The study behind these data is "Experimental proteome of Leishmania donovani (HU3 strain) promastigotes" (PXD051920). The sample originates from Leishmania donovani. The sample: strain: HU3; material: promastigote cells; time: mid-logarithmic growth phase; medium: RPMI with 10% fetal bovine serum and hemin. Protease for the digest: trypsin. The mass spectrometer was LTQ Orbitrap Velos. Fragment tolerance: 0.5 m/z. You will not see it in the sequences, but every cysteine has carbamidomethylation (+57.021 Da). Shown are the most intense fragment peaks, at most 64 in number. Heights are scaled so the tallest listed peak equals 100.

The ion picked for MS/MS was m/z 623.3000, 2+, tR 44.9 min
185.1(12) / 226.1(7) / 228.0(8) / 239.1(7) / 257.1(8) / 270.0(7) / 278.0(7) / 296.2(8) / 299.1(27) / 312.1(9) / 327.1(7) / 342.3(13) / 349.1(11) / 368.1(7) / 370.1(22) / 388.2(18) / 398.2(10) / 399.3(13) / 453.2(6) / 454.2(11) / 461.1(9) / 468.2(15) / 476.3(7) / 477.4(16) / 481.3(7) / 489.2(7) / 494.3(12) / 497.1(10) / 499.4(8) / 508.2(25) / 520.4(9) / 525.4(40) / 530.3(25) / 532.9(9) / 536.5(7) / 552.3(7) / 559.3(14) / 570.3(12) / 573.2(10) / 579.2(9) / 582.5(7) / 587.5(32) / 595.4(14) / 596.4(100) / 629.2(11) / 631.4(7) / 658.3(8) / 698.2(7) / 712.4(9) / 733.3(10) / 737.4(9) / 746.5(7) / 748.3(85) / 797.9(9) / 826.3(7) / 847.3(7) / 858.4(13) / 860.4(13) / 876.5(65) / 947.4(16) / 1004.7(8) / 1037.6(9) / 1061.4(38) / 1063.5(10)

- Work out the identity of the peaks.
  y2 +HR (312.1), y3 +S (399.3), y4 +M (530.3), y6 +MS (748.3), y7 +Q (876.5), y8 +A (947.4), y9 +N (1061.4), y10++ +I (587.5), b2 +AI (185.1), b3 +N (299.1), b4 +A (370.1), b6 +QM (629.2), b8 +SM (847.3), y7-H2O (858.4), b5-NH3 (481.3), b7-H2O (698.2), a4 (342.3)

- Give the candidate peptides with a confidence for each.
  AINAQMSMSHR
Confidence: 0.99
Close rivals: -

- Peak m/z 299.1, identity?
  Identity of m/z 299.1: b3 - the first 3 residues (AIN), charge 1+.

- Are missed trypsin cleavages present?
  Count: 0.